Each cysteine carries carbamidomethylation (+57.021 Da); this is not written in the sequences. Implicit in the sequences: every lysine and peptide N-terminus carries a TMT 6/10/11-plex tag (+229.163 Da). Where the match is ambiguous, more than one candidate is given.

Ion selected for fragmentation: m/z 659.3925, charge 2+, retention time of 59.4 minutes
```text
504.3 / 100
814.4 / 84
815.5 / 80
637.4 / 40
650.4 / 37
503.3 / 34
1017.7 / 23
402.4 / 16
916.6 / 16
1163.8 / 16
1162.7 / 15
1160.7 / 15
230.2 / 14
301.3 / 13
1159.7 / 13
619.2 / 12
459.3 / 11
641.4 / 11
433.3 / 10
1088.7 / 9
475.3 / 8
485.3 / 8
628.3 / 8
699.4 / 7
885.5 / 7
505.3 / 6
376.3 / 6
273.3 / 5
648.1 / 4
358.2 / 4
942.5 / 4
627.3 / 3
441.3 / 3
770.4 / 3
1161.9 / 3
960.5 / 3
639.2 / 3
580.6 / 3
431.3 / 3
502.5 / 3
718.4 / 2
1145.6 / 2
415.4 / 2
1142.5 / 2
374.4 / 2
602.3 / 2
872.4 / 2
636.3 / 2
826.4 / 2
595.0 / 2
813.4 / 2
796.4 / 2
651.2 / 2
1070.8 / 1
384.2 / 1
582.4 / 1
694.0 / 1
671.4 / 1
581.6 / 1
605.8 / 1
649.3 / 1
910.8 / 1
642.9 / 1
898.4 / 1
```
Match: ATTPVDAGK (99%)
Formula: C52[13C]8H102N12[15N]2O18 | Monoisotopic mass: 1316.7706 Da | Mass error: -0.1 ppm | Intensity explained: 69% | Cleavages seen: 8 of 8 | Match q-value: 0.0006 | Species: Paratrimastix pyriformis | Order taken from the database: none
Assigned peaks: 273.3 = a1, 301.3 = b1, 358.2 = y1-H2O, 374.4 = a2, 376.3 = y1, 402.4 = b2, 415.4 = y2-H2O, 433.3 = y2, 475.3 = a3, 485.3 = b3-H2O, 503.3 = b3, 504.3 = y3, 505.3 = y3 isotope, 619.2 = y4, 650.4 = parent-H2O^2, 699.4 = b5, 718.4 = y5, 814.4 = b6, 815.5 = y6, 885.5 = b7, 916.6 = y7, 942.5 = b8, 1017.7 = y8

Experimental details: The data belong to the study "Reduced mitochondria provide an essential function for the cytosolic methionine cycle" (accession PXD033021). The sample analysed here came from Paratrimastix pyriformis. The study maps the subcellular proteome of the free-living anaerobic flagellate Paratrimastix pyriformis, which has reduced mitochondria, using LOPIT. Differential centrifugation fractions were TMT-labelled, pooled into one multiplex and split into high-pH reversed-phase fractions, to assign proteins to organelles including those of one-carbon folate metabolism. Digest: trypsin. The instrument was Orbitrap Fusion, and the fragmentation method was CID. Fragments were measured at unit resolution, so match them within 0.5 m/z.